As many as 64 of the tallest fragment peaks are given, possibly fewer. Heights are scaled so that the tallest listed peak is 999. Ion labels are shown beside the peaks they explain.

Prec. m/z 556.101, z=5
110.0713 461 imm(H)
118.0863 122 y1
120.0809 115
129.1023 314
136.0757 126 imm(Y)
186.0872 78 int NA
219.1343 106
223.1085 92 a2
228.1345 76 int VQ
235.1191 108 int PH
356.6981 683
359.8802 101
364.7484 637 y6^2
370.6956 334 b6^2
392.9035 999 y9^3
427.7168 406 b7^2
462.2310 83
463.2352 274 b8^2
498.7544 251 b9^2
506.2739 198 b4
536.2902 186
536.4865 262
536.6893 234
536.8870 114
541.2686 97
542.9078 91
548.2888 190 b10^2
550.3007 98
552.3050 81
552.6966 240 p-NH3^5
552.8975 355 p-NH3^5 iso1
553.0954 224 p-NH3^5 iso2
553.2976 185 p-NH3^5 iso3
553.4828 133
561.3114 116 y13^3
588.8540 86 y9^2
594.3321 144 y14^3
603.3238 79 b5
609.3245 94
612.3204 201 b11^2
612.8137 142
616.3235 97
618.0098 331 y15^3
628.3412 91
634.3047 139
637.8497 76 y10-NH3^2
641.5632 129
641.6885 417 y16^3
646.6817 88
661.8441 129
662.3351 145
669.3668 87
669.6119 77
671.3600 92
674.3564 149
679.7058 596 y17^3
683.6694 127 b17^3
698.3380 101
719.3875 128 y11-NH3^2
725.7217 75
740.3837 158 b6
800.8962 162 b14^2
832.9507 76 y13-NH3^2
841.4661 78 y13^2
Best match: SYRVPHNAAVQVYDYREKRARVV, probability 99%
Calculated mass: 2775.4681 Da
Bonds covered: 11 of 22
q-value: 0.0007
Protein match: Major vault protein (MVP, Q14764)
Protein positions: 459-481
Organism: Homo sapiens
Precursor neutral mass: 2775.469 Da
Order not shown by the fragments: S1-V4, V12-D14, Y15-E17, K18-V22

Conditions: Organisms in this study: Escherichia coli and Homo sapiens. The study asks whether proteasome-derived peptides act as antimicrobial defense peptides and how proteasome composition changes during bacterial infection. A549 lung epithelial cells were infected with Salmonella enterica for 1 or 4 hours in triplicate and analysed by whole-cell shotgun proteomics, peptidomics of proteasome-derived peptides (MAPP) and proteasome pull-down proteomics. Experimental condition: strain: A549; material: cells. The experiment did not involve protease digestion of the sample. Spectra were acquired by HCD fragmentation; the instrument was Orbitrap Exploris 480.